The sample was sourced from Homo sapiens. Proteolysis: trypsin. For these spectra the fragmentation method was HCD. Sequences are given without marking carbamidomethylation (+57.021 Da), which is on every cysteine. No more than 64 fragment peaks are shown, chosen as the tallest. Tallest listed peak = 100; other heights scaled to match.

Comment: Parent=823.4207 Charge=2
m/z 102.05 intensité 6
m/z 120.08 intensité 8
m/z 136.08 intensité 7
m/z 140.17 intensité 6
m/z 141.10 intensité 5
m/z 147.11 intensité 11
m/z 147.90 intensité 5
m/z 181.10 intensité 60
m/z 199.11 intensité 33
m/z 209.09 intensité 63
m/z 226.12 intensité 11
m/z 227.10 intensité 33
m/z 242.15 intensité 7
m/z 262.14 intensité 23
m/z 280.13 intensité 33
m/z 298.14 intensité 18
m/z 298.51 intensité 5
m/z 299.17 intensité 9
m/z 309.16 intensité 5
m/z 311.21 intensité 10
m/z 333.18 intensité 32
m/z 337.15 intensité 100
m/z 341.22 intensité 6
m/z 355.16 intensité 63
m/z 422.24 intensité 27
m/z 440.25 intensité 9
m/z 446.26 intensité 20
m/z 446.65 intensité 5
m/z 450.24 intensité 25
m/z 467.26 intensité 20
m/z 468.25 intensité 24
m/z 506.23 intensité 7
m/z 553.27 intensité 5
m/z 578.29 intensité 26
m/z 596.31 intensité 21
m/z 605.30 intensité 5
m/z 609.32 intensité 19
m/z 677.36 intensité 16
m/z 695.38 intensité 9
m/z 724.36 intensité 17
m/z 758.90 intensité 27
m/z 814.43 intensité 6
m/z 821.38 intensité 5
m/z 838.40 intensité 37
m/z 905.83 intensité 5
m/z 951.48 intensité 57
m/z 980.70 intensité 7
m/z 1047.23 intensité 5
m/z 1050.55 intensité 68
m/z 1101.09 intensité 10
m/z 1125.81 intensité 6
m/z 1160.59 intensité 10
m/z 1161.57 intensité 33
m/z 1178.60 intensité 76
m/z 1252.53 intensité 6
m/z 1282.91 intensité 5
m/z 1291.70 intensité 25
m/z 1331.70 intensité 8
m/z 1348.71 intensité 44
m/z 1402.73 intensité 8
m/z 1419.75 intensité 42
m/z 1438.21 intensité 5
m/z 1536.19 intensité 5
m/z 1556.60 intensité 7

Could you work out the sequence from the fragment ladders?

The precursor's neutral mass is 1644.827 Da, given m/z 823.4207 and charge 2+.

y fragments, read from the C-terminus, starting with one water and one proton (19.018):
y1 147.11: +128.09 = K
y2 262.14: +115.03 = D
y3 333.18: +71.04 = A
y4 446.26: +113.08 = L/I
y5 609.32: +163.06 = Y
y6 724.36: +115.04 = D
y7 838.40: +114.04 = N
y8 951.48: +113.08 = L/I
y9 1050.55: +99.07 = V
y10 1178.60: +128.05 = Q
y11 1291.70: +113.10 = L/I
y12 1348.71: +57.01 = G
y13 1419.75: +71.04 = A
Remainder from the last y ion to MH+: 226.08 = a gap that fits E + P (order open)

b ladder, starting at 1.007 for a proton, read from the N-terminus:
b2 227.10: +226.09 = a gap that fits E + P (order open)
b3 298.14: +71.04 = A
b4 355.16: +57.02 = G
b5 468.25: +113.09 = L/I
b6 596.31: +128.06 = Q
b7 695.38: +99.07 = V

Putting the steps together: <226.09>AGLQVLNDYLADK. This is not a full sequence. L = Leu or Ile.

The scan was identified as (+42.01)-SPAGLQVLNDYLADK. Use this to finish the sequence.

226.09: (+42.01)-SP, 226.095 by calculation
The whole peptide comes to 1644.836 Da, against 1644.827 measured.

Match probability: 99%
Explained peaks: 102.05 -> a1, 136.08 -> imm(Y), 147.11 -> y1, 199.11 -> a2, 209.09 -> b2-H2O, 226.12 -> int(PAG), 227.10 -> b2, 242.15 -> int(LQ), 262.14 -> y2, 280.13 -> b3-H2O, 298.14 -> b3, 299.17 -> int(GLQ), 333.18 -> y3, 337.15 -> b4-H2O, 341.22 -> int(LQV), 355.16 -> b4, 440.25 -> a5, 446.26 -> y4, 450.24 -> b5-H2O, 467.26 -> int(PAGLQ), 468.25 -> b5, 506.23 -> int(LNDY), 578.29 -> b6-H2O, 596.31 -> b6, 609.32 -> y5, 677.36 -> b7-H2O, 695.38 -> b7, 724.36 -> y6, 758.90 -> y14 2+, 838.40 -> y7, 951.48 -> y8, 1050.55 -> y9, 1160.59 -> y10-H2O, 1161.57 -> y10-NH3, 1178.60 -> y10, 1291.70 -> y11, 1348.71 -> y12, 1402.73 -> y13-NH3, 1419.75 -> y13